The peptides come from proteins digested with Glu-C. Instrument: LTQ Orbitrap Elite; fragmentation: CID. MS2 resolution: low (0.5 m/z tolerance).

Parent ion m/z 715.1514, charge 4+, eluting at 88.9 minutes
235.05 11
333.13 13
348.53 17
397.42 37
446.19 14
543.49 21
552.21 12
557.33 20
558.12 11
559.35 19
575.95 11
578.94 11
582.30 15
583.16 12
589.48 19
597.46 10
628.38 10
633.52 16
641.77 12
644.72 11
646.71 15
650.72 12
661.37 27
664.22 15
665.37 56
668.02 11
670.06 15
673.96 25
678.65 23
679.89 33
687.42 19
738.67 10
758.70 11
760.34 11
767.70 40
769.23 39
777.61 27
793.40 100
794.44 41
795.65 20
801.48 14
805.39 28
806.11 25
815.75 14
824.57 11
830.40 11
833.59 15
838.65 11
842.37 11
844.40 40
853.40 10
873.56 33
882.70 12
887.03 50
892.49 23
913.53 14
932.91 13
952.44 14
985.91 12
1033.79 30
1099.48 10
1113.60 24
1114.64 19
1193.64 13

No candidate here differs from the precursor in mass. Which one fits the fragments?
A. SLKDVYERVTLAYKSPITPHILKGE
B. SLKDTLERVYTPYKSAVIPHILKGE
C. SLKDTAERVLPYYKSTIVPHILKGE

The answer is C, SLKDTAERVLPYYKSTIVPHILKGE. Matched b and y ions: 11 for A, 10 for B and 18 for C.

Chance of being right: 99%
Peaks accounted for: y3 (333.13), y7++ (397.42), y4 (446.19), b10++ (557.33), y5 (559.35), y12++ (661.37), b12++ (687.42), b13++ (769.23), y7 (793.40), y7 isotope (794.44), y8 (892.49), b10 (1113.60), b10 isotope (1114.64), y11 (1193.64)